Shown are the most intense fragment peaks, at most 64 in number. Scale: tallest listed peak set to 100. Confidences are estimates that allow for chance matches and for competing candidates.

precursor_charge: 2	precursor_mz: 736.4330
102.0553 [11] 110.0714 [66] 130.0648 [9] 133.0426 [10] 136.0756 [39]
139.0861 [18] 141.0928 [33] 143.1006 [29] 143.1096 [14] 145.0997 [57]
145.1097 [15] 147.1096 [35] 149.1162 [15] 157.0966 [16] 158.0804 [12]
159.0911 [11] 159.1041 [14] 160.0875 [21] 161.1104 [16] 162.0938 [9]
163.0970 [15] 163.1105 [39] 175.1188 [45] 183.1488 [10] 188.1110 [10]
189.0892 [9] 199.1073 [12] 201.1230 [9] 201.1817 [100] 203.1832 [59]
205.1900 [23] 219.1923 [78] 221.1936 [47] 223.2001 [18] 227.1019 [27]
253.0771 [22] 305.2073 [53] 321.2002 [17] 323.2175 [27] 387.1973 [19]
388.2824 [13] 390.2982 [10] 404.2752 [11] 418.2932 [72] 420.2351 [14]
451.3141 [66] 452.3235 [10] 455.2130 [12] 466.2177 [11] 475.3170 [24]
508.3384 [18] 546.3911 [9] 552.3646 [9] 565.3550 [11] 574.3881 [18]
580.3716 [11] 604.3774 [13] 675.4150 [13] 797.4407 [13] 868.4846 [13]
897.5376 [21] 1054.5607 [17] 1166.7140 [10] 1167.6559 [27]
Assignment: [iTRAQ8plex]-LWAGTMGK[iTRAQ8plex] 0.98
Mods: an iTRAQ 8-plex tag on the N-terminus and an iTRAQ 8-plex tag on K8 | Calculated monoisotopic mass: 1470.8478 Da | Precursor mass error: +2.5 ppm | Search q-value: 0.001 | Protein match: SMP-30/Gluconolactonase/LRE-like region domain-containing protein (C7M84_021159, A0A423SA47) | Location: 123-130 | Measured neutral mass: 1470.851 Da | Residues whose order the peaks leave open: G4-M6
Interpreted peaks:
102.0553 [11][unknown] 110.0714 [66][unknown] 130.0648 [9][unknown] 133.0426 [10][unknown] 136.0756 [39][unknown]
139.0861 [18][unknown] 141.0928 [33][unknown] 143.1006 [29][unknown] 143.1096 [14][unknown] 145.0997 [57][unknown]
145.1097 [15][unknown] 147.1096 [35][unknown] 149.1162 [15][unknown] 157.0966 [16][unknown] 158.0804 [12][unknown]
159.0911 [11][W immonium] 159.1041 [14][unknown] 160.0875 [21][unknown] 161.1104 [16][unknown] 162.0938 [9][unknown]
163.0970 [15][unknown] 163.1105 [39][unknown] 175.1188 [45][unknown] 183.1488 [10][unknown] 188.1110 [10][unknown]
189.0892 [9][unknown] 199.1073 [12][unknown] 201.1230 [9][unknown] 201.1817 [100][unknown] 203.1832 [59][unknown]
205.1900 [23][unknown] 219.1923 [78][unknown] 221.1936 [47][unknown] 223.2001 [18][unknown] 227.1019 [27][unknown]
253.0771 [22][unknown] 305.2073 [53][unknown] 321.2002 [17][unknown] 323.2175 [27][unknown] 387.1973 [19][unknown]
388.2824 [13][unknown] 390.2982 [10][a1] 404.2752 [11][unknown] 418.2932 [72][b1] 420.2351 [14][unknown]
451.3141 [66][y1] 452.3235 [10][unknown] 455.2130 [12][unknown] 466.2177 [11][unknown] 475.3170 [24][unknown]
508.3384 [18][y2] 546.3911 [9][unknown] 552.3646 [9][unknown] 565.3550 [11][unknown] 574.3881 [18][unknown]
580.3716 [11][unknown] 604.3774 [13][b2] 675.4150 [13][b3] 797.4407 [13][y5] 868.4846 [13][y6]
897.5376 [21][unknown] 1054.5607 [17][y7] 1166.7140 [10][unknown] 1167.6559 [27][unknown]

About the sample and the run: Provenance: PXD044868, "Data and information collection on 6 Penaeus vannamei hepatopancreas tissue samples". Taxonomy: Penaeus vannamei. Recorded for this sample: material: hepatopancreas; treatment: white spot syndrome virus infection; time: 12 h post infection. The digesting enzyme was trypsin. Tandem mass spectra were obtained on Q Exactive HF.